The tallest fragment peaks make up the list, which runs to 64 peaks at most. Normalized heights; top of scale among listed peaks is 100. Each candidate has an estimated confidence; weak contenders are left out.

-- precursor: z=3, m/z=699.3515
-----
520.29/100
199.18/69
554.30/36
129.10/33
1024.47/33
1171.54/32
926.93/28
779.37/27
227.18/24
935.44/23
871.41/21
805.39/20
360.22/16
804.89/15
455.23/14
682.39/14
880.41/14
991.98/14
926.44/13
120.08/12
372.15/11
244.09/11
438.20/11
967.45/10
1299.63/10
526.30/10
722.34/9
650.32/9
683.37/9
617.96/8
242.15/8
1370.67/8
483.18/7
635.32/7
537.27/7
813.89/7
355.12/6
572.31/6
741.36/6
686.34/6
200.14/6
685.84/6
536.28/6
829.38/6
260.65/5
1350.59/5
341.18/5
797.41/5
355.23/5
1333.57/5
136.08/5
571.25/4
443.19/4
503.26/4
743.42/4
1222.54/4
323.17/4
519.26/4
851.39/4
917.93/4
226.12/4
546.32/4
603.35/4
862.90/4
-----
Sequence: ILQDQQAKFGSTGSDPTFR - 0.99
PTMs: none | Molecular formula: C91H142N26O31 | Intensity explained: 70% | Bonds covered: 14 of 18 | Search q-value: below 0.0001 | Measured neutral mass: 2095.033 Da | Order taken from the database: P16-R19
Fragment annotation: imm(F) (120.08); a2 (199.18); internal AK (200.14); b2 (227.18); internal LQ (242.15); internal QD (244.09); y4^2 (260.65); b3 (355.23); internal QDQ (372.15); internal DQQA (443.19); y4-17 (503.26); y4 (520.29); y5 (635.32); y12^2 (650.32); y13^2 (685.84); y13^2 iso1 (686.34); y6 (722.34); y14-17^2 (741.36); y7 (779.37); y15-18^2 (804.89); y15-17^2 (805.39); y15^2 (813.89); y16-17^2 (862.90); y16^2 (871.41); y8 (880.41); y17-18^2 (926.44); y17-17^2 (926.93); y17^2 (935.44); y9 (967.45); y18^2 (991.98); y10 (1024.47); y11 (1171.54); y12 (1299.63); y13 (1370.67)

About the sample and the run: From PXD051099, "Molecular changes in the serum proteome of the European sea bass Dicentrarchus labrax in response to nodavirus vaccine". The sample under study is from Dicentrarchus labrax. The sample: material: blood serum. Proteolysis: trypsin. Spectra from Orbitrap Exploris 480.